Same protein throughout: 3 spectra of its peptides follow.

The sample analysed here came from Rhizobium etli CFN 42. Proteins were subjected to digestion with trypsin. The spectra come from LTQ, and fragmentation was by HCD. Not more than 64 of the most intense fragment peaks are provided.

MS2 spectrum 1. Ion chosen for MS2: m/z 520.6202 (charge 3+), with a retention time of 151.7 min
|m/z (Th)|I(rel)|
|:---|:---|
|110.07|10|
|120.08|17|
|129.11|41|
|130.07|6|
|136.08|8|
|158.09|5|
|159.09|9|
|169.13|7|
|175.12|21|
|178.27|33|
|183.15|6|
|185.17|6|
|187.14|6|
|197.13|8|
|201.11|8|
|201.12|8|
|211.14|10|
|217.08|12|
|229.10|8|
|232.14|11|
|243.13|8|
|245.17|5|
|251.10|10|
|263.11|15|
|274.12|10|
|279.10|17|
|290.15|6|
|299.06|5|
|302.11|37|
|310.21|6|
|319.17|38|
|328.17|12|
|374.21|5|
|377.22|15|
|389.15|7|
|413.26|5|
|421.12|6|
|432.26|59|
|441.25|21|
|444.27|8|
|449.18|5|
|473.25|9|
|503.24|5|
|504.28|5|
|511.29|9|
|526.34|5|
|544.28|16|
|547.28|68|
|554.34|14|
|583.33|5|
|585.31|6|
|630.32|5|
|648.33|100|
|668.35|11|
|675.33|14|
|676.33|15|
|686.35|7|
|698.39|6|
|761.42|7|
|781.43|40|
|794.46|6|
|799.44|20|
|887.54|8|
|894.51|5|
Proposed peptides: {"LPVMISGTITDLSGR": "99%"}
Peak assignments:
648.33,y6
547.28,y5
432.26,y4
781.43,b8-H2O
319.17,y3
175.12,y1
441.25,b4
799.44,b8
554.34,b5
328.17,int. PVM
217.08,int. TD
232.14,y2
211.14,b2
197.13,int. PV
201.12,int. IS
761.42,y7
169.13,int. PV-CO
183.15,a2
310.21,b3
698.39,b7
585.31,int. PVMISG
413.26,a4
158.09,y1-NH3
526.34,a5
894.51,b9-H2O
630.32,y6-H2O

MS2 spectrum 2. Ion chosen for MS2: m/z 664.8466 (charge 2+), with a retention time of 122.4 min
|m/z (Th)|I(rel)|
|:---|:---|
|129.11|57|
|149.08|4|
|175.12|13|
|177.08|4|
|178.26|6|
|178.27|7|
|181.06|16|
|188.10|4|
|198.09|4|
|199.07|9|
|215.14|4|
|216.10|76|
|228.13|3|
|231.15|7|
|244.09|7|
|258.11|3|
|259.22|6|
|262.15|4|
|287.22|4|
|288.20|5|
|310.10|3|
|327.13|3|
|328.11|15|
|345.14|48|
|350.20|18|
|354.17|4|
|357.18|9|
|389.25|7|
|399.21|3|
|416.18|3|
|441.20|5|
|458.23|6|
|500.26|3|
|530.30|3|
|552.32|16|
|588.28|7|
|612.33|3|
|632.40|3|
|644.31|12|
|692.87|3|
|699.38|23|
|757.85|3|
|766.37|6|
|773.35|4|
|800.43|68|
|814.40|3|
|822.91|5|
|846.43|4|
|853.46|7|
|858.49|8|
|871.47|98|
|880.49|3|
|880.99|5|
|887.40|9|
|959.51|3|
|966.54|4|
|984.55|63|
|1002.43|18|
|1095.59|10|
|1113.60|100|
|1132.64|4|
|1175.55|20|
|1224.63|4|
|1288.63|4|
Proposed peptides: {"SQELATFYTLR": "99%"}
Peak assignments:
1113.60,y9
871.47,y7
216.10,b2
800.43,y6
984.55,y8
345.14,b3
699.38,y5
552.32,y4
328.11,b3-NH3
175.12,y1
1095.59,y9-H2O
199.07,b2-NH3
389.25,y3
853.46,y7-H2O
458.23,b4
441.20,b4-NH3
288.20,y2
215.14,int. TL
188.10,a2
966.54,y8-H2O
198.09,b2-H2O
1224.63,y10-NH3
258.11,int. QE
612.33,y10-H2O 2+
327.13,b3-H2O

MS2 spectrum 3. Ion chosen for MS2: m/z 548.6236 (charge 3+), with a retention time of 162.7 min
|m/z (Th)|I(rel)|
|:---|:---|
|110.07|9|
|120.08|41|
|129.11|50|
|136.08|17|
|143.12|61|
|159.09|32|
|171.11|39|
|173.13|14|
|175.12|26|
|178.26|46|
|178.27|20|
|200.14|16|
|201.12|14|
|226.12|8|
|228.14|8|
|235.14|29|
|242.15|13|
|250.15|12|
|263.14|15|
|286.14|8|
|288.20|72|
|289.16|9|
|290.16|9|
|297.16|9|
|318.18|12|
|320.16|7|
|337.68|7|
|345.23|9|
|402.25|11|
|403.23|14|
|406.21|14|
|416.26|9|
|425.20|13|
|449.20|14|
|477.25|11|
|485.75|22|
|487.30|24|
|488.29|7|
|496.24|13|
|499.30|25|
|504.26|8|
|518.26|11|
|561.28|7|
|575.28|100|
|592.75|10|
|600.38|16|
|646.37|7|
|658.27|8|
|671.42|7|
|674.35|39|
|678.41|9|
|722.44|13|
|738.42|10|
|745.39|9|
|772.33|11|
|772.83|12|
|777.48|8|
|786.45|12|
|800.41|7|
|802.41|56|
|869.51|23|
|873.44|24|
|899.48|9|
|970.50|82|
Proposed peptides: {"AVIGFWPAGAVGDDIR": "99%"}
Peak assignments:
575.28,y5
288.20,y2
143.12,a2
802.41,y8
120.08,Imm-F
171.11,b2
674.35,y6
159.09,Imm-W
175.12,y1
873.44,y9
485.75,y10 2+
403.23,y3
318.18,int. IGF
518.26,y4
297.16,int. PAGA
899.48,b9
745.39,y7
228.14,int. GAV
504.26,int. IGFW
226.12,int. PAG
337.68,y6 2+

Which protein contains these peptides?
Methionine synthase (metH, Q2K667).

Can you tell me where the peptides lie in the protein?
LPVMISGTITDLSGR (234-248), AVIGFWPAGAVGDDIR (1030-1045), SQELATFYTLR (1053-1063).

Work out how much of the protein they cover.
The protein has 1271 residues and they cover 42 of them (3%).